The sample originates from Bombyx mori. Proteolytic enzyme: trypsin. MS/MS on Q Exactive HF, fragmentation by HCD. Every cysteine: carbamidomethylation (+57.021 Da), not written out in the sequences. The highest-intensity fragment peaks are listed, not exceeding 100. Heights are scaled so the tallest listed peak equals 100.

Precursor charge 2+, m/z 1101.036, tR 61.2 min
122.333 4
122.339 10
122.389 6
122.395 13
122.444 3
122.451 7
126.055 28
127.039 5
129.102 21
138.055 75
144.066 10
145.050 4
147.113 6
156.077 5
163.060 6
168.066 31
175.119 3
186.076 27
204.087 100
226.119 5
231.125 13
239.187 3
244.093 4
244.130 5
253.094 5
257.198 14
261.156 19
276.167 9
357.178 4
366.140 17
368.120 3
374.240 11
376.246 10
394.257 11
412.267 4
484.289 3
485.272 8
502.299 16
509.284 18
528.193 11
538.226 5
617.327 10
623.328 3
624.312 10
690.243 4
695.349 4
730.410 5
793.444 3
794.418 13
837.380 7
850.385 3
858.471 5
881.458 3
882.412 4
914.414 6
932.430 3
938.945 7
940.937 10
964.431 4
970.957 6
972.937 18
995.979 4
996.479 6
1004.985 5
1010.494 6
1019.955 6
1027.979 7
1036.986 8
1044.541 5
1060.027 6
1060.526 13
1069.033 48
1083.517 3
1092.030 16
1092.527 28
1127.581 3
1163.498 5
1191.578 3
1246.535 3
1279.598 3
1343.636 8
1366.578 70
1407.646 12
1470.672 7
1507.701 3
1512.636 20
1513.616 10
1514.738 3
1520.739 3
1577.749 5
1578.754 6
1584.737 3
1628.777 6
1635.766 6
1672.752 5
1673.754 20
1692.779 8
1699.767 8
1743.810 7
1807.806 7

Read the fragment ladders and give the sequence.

Given a precursor m/z of 1101.036 and a charge of 2+, the neutral mass equals 2200.057 Da.

Reading the y ions from the C-terminus, with water plus a proton (19.018) as the start:
y1 147.113: +128.095 = K
y2 261.156: +114.043 = N
y3 374.240: +113.084 = L/I
y4 502.299: +128.059 = Q
y5 617.327: +115.028 = D
y6 730.410: +113.083 = L/I
y7 858.471: +128.061 = Q
y? 1044.541: +186.070 = a gap that may be W, or A + D, or E + G (this step gives no order)
y? 1191.578: +147.037 = M(+15.99)
y? 1407.646: +216.068 = a gap that may be D + T, or E + S (this step gives no order)
y? 1577.749: +170.103 = a gap that may be A + V, or G + L/I (this step gives no order)
y? 1692.779: +115.030 = D
y? 1807.806: +115.027 = tentatively D
Remaining mass between the last y ion and MH+: 393.26 = residues left unassigned

b series (read from the N-terminus; start 1.007, a proton):
b2 257.198: +256.191 = tentatively K + K
b3 394.257: +137.059 = H
b4 509.284: +115.027 = tentatively D
b5 624.312: +115.028 = D
b6 695.349: +71.037 = A
b7 794.418: +99.069 = V
b8 881.458: +87.040 = S
b9 1010.494: +129.036 = E
b? 1584.737: +574.243 = residues left unassigned
b? 1699.767: +115.030 = D

Result: <gap 256.191>H<gap 115.027>DAVSEM[Oxidation]<gap 186.070>QLDQLNK, incomplete where a mass is shown. Read L as L or I.

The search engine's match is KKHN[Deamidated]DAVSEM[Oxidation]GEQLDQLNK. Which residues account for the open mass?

256.191 Da is KK, whose residues add up to 256.190.
115.027 Da is N[Deamidated], whose residues add up to 115.027.
186.070 Da is GE, whose residues add up to 186.064.
The peptide's calculated mass is 2200.043 Da.

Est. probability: 99%
Annotated peaks: p-CH4SO++ (1069.033) | p-NH3++ (1092.527) | y1-H2O+ (129.102) | y2+ (261.156) | b4+ (509.284) | y17++ (972.937) | p-H2O++ (1092.030) | y4+ (502.299) | b2+ (257.198) | b7+ (794.418) | y12+ (1407.646) | b3+ (394.257) | y3+ (374.240) | b3-H2O+ (376.246) | y17-CH4SO++ (940.937) | b5+ (624.312) | y5+ (617.327) | y15+ (1692.779) | b15+ (1699.767) | y4-NH3+ (485.272) | y18++ (1036.986) | y16+ (1807.806) | b18++ (1027.979) | y16-CH4SO+ (1743.810) | b9+ (1010.494) | y15-CH4SO+ (1628.777) | b15-CH4SO+ (1635.766) | b17++ (970.957) | y14+ isotope (1578.754) | b16++ (914.414) | y1+ (147.113) | y18-CH4SO++ (1004.985) | y9+ (1044.541) | y6+ (730.410) | y14+ (1577.749) | y2-NH3+ (244.130) | y7+ (858.471) | b6+ (695.349) | y17-NH3++ (964.431) | internal QLD (357.178) | y4-H2O+ (484.289) | b15++ (850.385) | internal HN[Deamidated]D (368.120) | y10+ (1191.578) | b14+ (1584.737) | b12-CH4SO+ (1279.598) | b14-CH4SO+ (1520.739) | b8+ (881.458) | b2-H2O+ (239.187)